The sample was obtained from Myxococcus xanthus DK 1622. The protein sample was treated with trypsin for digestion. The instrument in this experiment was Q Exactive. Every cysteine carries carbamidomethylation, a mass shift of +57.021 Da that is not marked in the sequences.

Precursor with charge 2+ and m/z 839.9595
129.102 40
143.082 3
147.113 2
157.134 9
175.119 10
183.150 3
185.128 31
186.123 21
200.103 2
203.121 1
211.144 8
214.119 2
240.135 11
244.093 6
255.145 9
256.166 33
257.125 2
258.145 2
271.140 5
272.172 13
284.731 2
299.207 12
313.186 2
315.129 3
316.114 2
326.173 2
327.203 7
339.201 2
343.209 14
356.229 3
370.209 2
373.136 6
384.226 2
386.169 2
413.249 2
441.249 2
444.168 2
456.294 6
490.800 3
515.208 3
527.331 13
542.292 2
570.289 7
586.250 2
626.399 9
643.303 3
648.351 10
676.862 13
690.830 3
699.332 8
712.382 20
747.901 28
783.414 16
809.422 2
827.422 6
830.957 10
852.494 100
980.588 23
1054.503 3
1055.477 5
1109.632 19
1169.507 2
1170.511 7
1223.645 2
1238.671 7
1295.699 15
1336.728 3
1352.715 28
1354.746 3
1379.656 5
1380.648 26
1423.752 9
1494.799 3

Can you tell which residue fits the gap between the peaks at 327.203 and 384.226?
The separation is 57.023, consistent with glycine (G) at residue mass 57.021.

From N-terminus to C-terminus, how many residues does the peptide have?
It contains 17 residues.

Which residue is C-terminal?
Arginine, i.e. R.

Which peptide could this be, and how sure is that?
* LAAAGGEEKPEVALAPR - 99%

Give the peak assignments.
y1: 175.119
y2: 272.172
y3: 343.209
y4: 456.294
y5: 527.331
y6: 626.399
y8: 852.494
y9: 980.588
y9²⁺: 490.800
y10: 1109.632
y11: 1238.671
y12: 1295.699
y12²⁺: 648.351
y13: 1352.715
y13²⁺: 676.862
y14: 1423.752
y14²⁺: 712.382
y15: 1494.799
y15²⁺: 747.901
y16²⁺: 783.414
b2: 185.128
b3: 256.166
b4: 327.203
b5: 384.226
b6: 441.249
b7: 570.289
b8: 699.332
b9: 827.422
y2-NH3: 255.145
b9-H2O: 809.422
a2: 157.134
a4: 299.207
a5: 356.229
a6: 413.249
a7: 542.292
p-H2O²⁺: 830.957
int(AA): 143.082
int(AAG): 200.103
int(AAA): 214.119
int(EK-H2O): 240.135
int(GGE): 244.093
int(AAGG): 257.125
int(EK): 258.145
int(AAAG): 271.140
int(AGGE): 315.129
int(GEE): 316.114
int(PEV): 326.173
int(GGEE): 373.136